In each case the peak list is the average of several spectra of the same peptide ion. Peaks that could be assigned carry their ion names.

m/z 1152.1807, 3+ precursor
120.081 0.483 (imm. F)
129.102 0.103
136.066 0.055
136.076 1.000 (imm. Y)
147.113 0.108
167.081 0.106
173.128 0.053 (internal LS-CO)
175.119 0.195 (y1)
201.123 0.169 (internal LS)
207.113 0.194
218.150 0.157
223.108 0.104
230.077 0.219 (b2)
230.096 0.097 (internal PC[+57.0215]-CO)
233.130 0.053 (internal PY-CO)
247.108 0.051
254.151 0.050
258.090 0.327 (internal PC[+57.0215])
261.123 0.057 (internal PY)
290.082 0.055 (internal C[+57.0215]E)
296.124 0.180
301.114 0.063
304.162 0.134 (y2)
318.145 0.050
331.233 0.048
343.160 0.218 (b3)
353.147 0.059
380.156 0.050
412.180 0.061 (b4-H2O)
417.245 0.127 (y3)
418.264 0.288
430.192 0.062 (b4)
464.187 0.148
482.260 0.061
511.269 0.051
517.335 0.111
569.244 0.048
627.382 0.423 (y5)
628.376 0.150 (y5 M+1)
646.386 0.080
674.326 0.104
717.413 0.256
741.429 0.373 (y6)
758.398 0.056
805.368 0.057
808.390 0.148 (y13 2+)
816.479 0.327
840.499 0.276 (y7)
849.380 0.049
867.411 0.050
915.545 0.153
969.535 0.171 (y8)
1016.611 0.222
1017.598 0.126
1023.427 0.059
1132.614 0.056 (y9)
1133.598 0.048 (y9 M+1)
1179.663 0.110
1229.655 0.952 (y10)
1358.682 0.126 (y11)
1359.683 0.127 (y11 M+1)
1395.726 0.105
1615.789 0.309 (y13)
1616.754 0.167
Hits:
#1 NDLSYAGN[+0.9840]FLNM[+15.9949]M[+15.9949]FSTPC[+57.0215]EPYEVNPILER 50%
#2 NDLSYAGNFLN[+0.9840]M[+15.9949]M[+15.9949]FSTPC[+57.0215]EPYEVNPILER 45%
Source protein: Citrate synthase (gltA, P0ABH7)
Residues: 190-218
Species: Escherichia coli

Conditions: Sample species: Escherichia coli. The data were collected using HCD fragmentation.